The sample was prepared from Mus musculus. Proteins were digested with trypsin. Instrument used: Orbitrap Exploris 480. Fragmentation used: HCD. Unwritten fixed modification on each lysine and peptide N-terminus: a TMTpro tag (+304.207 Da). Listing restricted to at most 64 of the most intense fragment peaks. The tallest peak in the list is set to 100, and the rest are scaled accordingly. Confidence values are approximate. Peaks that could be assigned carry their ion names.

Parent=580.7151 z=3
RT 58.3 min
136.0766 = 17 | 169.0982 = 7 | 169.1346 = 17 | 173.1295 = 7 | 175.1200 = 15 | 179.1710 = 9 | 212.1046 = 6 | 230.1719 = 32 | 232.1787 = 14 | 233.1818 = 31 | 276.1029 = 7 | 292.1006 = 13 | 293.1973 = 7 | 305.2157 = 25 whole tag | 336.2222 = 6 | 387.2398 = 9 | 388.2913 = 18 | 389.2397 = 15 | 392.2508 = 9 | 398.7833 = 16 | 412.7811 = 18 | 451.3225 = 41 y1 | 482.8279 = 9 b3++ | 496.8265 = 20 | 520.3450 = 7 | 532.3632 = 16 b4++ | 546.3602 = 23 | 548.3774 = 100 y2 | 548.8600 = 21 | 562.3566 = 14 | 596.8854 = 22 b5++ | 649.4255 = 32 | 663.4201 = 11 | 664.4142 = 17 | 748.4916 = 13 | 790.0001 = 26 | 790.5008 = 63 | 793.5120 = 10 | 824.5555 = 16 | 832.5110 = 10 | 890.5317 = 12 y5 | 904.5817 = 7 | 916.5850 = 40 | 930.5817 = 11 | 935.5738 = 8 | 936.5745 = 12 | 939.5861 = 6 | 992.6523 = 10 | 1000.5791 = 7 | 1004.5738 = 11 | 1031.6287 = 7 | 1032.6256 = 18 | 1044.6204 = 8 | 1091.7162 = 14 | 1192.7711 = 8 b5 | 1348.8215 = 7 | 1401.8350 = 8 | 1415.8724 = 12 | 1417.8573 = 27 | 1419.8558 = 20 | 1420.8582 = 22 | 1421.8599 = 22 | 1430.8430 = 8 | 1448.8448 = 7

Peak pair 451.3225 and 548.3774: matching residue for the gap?
A difference of 97.0549 is observed; it matches proline (P), residue mass 97.0528.

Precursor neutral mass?
Taking the proton mass 1.00728 off the m/z and then multiplying by 3 gives 1739.123 Da.

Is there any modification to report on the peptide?
Nope.

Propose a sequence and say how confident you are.
KLNVEPK (fairly confident, 95%)